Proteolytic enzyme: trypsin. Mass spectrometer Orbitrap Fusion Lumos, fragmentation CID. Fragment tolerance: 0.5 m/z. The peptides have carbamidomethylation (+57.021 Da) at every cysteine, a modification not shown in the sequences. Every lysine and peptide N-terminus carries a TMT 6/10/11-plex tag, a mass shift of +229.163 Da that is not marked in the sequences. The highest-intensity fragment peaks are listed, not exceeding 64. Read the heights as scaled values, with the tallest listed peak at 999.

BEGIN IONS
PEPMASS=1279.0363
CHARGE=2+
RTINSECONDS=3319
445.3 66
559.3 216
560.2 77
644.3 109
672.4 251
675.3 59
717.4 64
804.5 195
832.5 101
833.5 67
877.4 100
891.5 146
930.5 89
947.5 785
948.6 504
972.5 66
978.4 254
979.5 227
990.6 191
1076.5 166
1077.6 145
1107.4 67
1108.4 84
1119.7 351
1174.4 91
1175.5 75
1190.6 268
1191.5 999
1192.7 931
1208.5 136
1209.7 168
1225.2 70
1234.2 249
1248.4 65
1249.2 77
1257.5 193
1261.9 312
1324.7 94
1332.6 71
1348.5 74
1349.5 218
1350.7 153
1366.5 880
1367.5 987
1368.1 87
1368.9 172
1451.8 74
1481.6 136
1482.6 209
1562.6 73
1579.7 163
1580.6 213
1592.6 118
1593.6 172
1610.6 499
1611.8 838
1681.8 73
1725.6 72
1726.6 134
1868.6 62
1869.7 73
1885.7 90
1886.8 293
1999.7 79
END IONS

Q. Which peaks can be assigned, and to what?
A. b2 445.3; b3 559.3; b3 isotope 560.2; a4 644.3; b4 672.4; y5 717.4; a5 804.5; b5 832.5; b5 isotope 833.5; y6 877.4; b6-NH3 930.5; b6 947.5; b6 isotope 948.6; y7 978.4; b7 1076.5; y8 1107.4; b8-NH3 1174.4; b8-NH3 isotope 1175.5; b8 1191.5; b8 isotope 1192.7; y9 1208.5; b10-NH3 1332.6; y11-H2O 1348.5; b10 or y11-NH3 1349.5; y11 1366.5; y12 1481.6; b12-NH3 1562.6; b12 1579.7; y13-H2O 1592.6; y13-NH3 1593.6; y13 1610.6; y14 1725.6; y15-NH3 1868.6; y15-NH3 isotope 1869.7; y15 1885.7

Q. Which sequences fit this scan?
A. QSNICDEDSATETCYTYDR
P(correct): 99%

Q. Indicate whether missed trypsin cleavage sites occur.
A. None were missed.

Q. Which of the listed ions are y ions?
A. y5, y6, y7, y8, y9, y11, y12, y13, y14 and y15.

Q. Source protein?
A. Immunoglobulin J chain (JCHAIN, P01591), residues 110 to 128.

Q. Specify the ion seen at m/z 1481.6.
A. Identity of m/z 1481.6: y12 - the last 12 residues (DSATETCYTYDR), charge 1+.